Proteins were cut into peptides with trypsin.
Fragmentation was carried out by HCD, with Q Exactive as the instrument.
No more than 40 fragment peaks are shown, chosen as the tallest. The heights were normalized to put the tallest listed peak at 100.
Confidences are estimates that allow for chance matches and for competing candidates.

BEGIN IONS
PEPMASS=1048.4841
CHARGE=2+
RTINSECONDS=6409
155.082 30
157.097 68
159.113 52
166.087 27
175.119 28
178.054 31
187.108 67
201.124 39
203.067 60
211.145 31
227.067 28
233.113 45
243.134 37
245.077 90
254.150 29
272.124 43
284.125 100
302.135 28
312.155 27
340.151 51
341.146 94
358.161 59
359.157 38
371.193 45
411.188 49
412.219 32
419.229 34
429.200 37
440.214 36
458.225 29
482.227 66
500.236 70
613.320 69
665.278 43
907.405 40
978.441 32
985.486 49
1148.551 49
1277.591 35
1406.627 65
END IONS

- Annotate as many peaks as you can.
  233.113 is y(2); 245.077 is b(2); 358.161 is b(3); 429.200 is b(4); 500.236 is b(5); 613.320 is b(6); 985.486 is b(9); 1148.551 is b(10); 1277.591 is b(11); 1406.627 is b(12); 302.135 is y(3)-H2O; 227.067 is b(2)-H2O; 340.151 is b(3)-H2O; 411.188 is b(4)-H2O; 482.227 is b(5)-H2O; 157.097 is internal VG; 159.113 is internal SV-CO; 187.108 is internal SV; 203.067 is internal DS; 243.134 is internal LE; 272.124 is internal GVD; 359.157 is internal GVDS; 371.193 is internal DLAA

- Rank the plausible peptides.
  EDLAALEKDYEEVGVDSVD (very high)